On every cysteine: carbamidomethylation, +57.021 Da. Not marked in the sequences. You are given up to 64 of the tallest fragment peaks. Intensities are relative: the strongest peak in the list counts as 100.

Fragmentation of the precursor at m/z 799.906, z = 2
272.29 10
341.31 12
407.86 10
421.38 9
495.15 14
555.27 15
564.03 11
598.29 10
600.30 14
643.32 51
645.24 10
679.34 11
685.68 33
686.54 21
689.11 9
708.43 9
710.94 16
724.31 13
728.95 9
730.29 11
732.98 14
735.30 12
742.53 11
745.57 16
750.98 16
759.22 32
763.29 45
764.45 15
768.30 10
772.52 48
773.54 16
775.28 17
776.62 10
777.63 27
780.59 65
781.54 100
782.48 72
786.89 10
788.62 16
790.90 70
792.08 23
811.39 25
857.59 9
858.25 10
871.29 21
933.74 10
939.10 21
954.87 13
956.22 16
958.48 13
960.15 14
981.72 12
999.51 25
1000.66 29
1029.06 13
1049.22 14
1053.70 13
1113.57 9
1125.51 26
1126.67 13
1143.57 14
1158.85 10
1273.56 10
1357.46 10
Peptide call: QTQEIQVEPIEER, probability 0.99
Modified residues: none
Chemical formula: C67H111N19O26
Monoisotopic mass: 1597.7948 Da
Matched intensity: 22%
Bonds covered: 6 of 12
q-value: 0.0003
Protein: Phosphatidylethanolamine-binding protein (KP509_02G097300, A0A8T2VH50)
Protein positions: 149-161
Organism: Ceratopteris richardii
Neutral mass: 1597.797 Da
Ions assigned: 600.30 b5 | 643.32 y5 | 685.68 y11++ | 772.52 y6 | 773.54 y6 M+1 | 790.90 p-H2O++ | 871.29 y7 | 999.51 y8 | 1053.70 b9

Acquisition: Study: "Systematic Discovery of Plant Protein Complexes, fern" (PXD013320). Source organism: Ceratopteris richardii. Sample details: run type: fraction series; material: frond extract; extract: native extract, size exclusion chromatography. Protein cleavage by trypsin. Instrument: Orbitrap Fusion. The fragment scans are low resolution (about ±0.5 m/z).